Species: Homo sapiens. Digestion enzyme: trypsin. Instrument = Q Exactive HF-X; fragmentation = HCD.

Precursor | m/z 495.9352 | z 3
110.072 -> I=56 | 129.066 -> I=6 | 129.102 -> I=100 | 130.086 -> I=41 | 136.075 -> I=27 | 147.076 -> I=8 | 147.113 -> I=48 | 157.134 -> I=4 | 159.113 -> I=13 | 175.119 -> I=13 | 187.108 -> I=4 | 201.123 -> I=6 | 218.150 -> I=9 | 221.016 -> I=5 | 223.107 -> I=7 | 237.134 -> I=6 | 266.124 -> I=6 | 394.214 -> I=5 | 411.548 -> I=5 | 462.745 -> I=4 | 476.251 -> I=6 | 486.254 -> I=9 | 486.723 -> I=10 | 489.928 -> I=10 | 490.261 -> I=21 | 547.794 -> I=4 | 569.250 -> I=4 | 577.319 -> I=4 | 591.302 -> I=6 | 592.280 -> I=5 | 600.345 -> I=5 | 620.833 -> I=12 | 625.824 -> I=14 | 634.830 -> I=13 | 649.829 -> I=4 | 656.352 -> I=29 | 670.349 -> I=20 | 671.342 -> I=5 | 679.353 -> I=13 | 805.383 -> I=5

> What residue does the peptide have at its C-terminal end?
Lysine, written K.

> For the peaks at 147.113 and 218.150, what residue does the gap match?
The step is 71.037; alanine (A) has residue mass 71.037 and matches it.

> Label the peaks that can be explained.
- y1-H2O, 129.102
- immonium H, 110.072
- y1, 147.113
- y1-NH3, 130.086
- y12-H2O++, 656.352
- precursor-NH3+++, 490.261
- b12++, 670.349
- b11-H2O++, 625.824
- b11++, 634.830
- precursor-H2O+++, 489.928
- y2, 218.150
- y2-NH3, 201.123
- b6++, 394.214
- b9++, 547.794
- b7++, 462.745

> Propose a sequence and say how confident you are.
RFTRPEHLGSSAK
Match probability: 0.99
Not ruled out: none found

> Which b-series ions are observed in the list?
b6, b7, b9, b11 and b12.